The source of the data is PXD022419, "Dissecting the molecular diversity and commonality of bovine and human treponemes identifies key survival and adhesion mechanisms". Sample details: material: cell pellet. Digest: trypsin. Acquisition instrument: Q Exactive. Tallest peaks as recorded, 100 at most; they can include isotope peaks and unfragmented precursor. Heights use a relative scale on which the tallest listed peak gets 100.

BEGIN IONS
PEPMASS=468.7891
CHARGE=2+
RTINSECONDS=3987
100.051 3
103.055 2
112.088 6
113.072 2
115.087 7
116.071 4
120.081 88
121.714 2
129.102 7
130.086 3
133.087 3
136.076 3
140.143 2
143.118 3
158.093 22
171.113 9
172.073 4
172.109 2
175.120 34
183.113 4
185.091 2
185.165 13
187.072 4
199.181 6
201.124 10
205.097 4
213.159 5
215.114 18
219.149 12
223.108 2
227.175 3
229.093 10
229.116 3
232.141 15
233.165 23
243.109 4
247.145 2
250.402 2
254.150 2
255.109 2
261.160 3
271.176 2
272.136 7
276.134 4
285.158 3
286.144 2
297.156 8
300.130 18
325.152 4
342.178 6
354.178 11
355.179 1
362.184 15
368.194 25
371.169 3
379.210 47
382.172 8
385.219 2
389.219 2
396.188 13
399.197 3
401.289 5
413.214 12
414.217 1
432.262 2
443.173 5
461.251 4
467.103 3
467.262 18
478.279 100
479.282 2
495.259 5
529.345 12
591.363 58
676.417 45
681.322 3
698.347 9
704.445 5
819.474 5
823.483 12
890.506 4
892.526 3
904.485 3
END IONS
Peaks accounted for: 112.088 [imm. R-NH3], 120.081 [imm. F], 158.093 [y1-NH3], 175.120 [y1], 233.165 [a2], 261.160 [b2], 271.176 [y2-NH3], 389.219 [FQL internal], 401.289 [y3], 529.345 [y4], 676.417 [y5], 823.483 [y6]
Candidate peptides:
- LFFQLLR (prob. 99%)
PTMs: none
Calculated mass: 935.5593 Da
Error: +4.7 ppm
Intensity explained: 30%
Cleavages seen: 5 of 6
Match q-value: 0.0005
From protein: Ribosomal RNA small subunit methyltransferase A (rsmA, A0A0B7GT92)
Protein positions: 218-224
Precursor neutral mass: 935.564 Da
Probable second peptide in the scan: LGGNAVADIIVFGR, 3+, precursor 467.93. Ions: 171.113 [b2], 232.141 [y2], 342.178 [b4], 379.210 [y3], 413.214 [b5], 478.279 [y4], 591.363 [y5], 698.347 [b8], 704.445 [y6], 819.474 [y7], 890.506 [y8]